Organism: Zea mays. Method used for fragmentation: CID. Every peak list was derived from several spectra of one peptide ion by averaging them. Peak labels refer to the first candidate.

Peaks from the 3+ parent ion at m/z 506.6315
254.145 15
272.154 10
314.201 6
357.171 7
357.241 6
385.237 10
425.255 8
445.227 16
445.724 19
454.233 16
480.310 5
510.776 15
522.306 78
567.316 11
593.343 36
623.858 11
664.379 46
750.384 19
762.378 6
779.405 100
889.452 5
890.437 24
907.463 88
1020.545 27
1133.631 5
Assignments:
y3 425.26
y4 522.31
y5 593.34
y6 664.38
y7 779.41
y8 907.46
y8(2+) 454.23
y9 1020.55
y9(2+) 510.78
y10 1133.63
y10(2+) 567.32
y11(2+) 623.86
b3 272.15
b4 385.24
y7-NH3 762.38
y8-H2O 889.45
y8-NH3 890.44
y8-H2O(2+) 445.23
y8-NH3(2+) 445.72
b3-H2O 254.15
b5-H2O 480.31
a4 357.24
SIL internal 314.20
IQD internal 357.17
Peptide call: ASILLIQDAAPHLR (confident)
Molecular formula: C68H116N20O19
Calculated monoisotopic mass: 1516.8726 Da
Bonds covered: 9 of 13
Order not fixed by the main ion series: A1-I3, H12-R14